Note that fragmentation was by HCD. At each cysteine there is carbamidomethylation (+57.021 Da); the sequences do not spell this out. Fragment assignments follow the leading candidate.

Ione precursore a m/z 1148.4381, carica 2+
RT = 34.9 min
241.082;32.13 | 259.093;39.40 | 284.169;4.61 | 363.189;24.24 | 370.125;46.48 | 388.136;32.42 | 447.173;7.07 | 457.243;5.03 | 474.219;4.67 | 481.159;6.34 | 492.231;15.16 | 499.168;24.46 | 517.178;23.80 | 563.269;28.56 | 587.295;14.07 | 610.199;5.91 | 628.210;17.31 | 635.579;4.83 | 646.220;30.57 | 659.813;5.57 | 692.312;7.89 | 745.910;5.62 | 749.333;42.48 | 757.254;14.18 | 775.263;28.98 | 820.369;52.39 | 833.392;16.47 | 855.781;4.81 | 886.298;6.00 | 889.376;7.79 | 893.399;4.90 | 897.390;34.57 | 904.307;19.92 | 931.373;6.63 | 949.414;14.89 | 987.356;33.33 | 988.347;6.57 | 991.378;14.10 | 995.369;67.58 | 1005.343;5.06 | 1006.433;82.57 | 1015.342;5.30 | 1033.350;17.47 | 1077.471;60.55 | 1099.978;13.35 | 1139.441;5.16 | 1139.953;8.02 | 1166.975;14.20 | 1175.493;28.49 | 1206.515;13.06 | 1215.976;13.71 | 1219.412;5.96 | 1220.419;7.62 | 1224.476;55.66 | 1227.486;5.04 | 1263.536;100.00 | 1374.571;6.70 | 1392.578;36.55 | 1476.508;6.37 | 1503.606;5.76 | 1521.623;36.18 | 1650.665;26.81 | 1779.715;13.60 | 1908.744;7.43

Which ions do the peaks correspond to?
363.189 (y3), 492.231 (y4), 563.269 (y5), 692.312 (y6), 749.333 (y7), 820.369 (y8), 949.414 (y9), 1006.433 (y10), 1077.471 (y11), 1206.515 (y12), 1263.536 (y13), 1392.578 (y14), 1521.623 (y15), 1650.665 (y16), 1779.715 (y17), 1908.744 (y18), 259.093 (b2), 388.136 (b3), 517.178 (b4), 646.220 (b5), 775.263 (b6), 904.307 (b7), 1033.350 (b8), 1219.412 (b10), 1476.508 (b13), 474.219 (y4-H2O), 1374.571 (y14-H2O), 1503.606 (y15-H2O), 241.082 (b2-H2O), 370.125 (b3-H2O), 499.168 (b4-H2O), 628.210 (b5-H2O), 757.254 (b6-H2O), 886.298 (b7-H2O), 1015.342 (b8-H2O), 1139.441 (precursor-H2O²⁺), 1220.419 (b10 M+1)

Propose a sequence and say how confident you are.
EEEEEEEEGEAGEAGEAESEK
How sure: 99%